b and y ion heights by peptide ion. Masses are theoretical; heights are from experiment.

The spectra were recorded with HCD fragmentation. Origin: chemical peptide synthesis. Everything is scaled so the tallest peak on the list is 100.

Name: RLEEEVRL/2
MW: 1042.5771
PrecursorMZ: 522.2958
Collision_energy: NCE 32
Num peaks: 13
132.102 9 y1+
270.192 2 b2+
288.203 2 y2+
387.271 66 y3+
399.235 13 b3+
456.749 32 b7++
516.314 8 y4+
528.278 21 b4+
645.357 11 y5+
657.320 100 b5+
756.389 29 b6+
774.399 24 y6+
887.483 24 y7+

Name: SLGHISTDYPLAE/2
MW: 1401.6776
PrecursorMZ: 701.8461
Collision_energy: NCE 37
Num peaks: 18
148.060 87 y1+
201.123 10 b2+
219.098 82 y2+
332.182 7 y3+
395.204 100 b4+
406.201 10 b8++
429.234 32 y4+
487.733 4 b9++
508.288 70 b5+
536.259 9 b10++
592.298 2 y5+
595.320 16 b6+
696.367 7 b7+
808.372 1 y7+
811.394 91 b8+
974.458 96 b9+
1071.510 3 b10+
1184.595 2 b11+

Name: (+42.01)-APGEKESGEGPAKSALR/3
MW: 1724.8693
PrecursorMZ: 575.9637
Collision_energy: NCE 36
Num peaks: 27
175.119 52 y1+
211.108 5 b2+
268.129 3 b3+
287.687 8 y5++
288.203 5 y2+
323.206 2 y6++
359.240 16 y3+
371.732 39 y7++
400.243 74 y8++
446.272 100 y4+
464.764 5 y9++
493.275 10 y10++
536.791 31 y11++
574.367 60 y5+
601.312 32 y12++
645.404 45 y6+
654.309 2 b6+
665.360 40 y13++
729.881 13 y14++
742.457 26 y7+
758.392 44 y15++
799.478 37 y8+
806.918 15 y16++
928.521 5 y9+
985.543 11 y10+
1072.575 23 y11+
1201.617 13 y12+

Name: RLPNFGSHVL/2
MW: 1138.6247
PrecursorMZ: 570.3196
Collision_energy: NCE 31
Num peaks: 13
132.102 2 y1+
231.170 6 y2+
270.192 4 b2+
343.193 3 b6++
368.229 6 y3+
455.238 100 b8++
481.288 5 b4+
504.772 34 b9++
628.357 3 b5+
685.378 16 b6+
772.410 86 b7+
870.447 3 y8+
909.469 36 b8+

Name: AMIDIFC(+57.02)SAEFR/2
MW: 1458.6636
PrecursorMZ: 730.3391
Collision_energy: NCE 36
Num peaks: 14
175.119 15 y1+
203.085 49 b2+
316.169 6 b3+
322.187 27 y2+
431.196 22 b4+
451.230 5 y3+
522.267 7 y4+
544.280 1 b5+
609.299 24 y5+
769.330 50 y6+
916.398 100 y7+
1029.482 35 y8+
1144.509 61 y9+
1257.593 18 y10+